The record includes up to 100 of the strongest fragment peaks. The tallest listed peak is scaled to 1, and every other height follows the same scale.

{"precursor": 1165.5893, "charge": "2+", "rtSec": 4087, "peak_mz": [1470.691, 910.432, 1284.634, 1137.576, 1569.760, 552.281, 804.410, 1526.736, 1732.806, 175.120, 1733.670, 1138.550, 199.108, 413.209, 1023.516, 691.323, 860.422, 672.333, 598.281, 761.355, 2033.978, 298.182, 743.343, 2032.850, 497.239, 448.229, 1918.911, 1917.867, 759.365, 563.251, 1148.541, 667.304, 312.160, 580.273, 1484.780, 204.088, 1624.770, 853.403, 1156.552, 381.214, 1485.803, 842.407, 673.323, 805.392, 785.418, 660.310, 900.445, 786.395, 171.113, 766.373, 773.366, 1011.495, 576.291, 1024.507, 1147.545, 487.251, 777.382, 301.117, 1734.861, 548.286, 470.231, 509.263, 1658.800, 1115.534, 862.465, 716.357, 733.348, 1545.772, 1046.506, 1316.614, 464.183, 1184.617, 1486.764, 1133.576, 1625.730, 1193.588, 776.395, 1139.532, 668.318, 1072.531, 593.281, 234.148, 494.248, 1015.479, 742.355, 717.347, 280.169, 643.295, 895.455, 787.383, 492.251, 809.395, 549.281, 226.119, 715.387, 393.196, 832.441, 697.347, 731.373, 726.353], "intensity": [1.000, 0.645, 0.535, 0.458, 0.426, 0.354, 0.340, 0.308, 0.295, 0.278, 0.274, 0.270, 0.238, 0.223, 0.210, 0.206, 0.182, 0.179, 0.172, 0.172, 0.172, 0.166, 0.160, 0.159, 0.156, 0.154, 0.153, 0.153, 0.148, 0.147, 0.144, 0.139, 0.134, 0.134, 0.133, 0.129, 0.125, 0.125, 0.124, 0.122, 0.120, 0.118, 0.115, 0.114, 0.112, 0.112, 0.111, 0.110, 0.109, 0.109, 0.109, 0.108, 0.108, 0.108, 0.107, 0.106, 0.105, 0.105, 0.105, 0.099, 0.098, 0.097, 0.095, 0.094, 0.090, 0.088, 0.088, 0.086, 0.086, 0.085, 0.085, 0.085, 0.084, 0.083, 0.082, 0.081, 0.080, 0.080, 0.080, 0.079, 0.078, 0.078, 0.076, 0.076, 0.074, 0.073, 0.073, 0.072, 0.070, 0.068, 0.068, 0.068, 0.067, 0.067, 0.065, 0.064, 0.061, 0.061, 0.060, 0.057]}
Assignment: PGGVHQDLPLGLMDDIYQFSK, firm
Modifications: none; Elemental formula: C105H160N26O32S; Error: +9.8 ppm; Bond coverage: 12 of 20; Source protein: NADH dehydrogenase [ubiquinone] iron-sulfur protein 2, mitochondrial (NDUFS2, O75306); Residues: 229-249; Observed mass: 2329.164 Da
Peak assignments: 234.148 = y2, 381.214 = y3, 448.229 = b5, 492.251 = y4-NH3, 509.263 = y4, 576.291 = b6, 672.333 = y5, 691.323 = b7, 773.366 = b15(2+), 785.418 = y6, 786.395 = b8-H2O, 787.383 = b8-NH3, 804.410 = b8, 900.445 = y7, 1015.479 = y8, 1156.552 = parent-H2O(2+), 1316.614 = y11, 1526.736 = y13, 1658.800 = b16

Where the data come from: Sample from Homo sapiens. Pediatric focal segmental glomerulosclerosis patients were compared by steroid response to find proteins and pathways linked to steroid resistance. Formalin-fixed paraffin-embedded renal biopsies from steroid-sensitive and steroid-resistant patients were profiled by label-free LC-MS/MS proteomics. Peptides were produced with trypsin as the protease. Fragmentation was carried out by HCD, with Q Exactive HF as the instrument.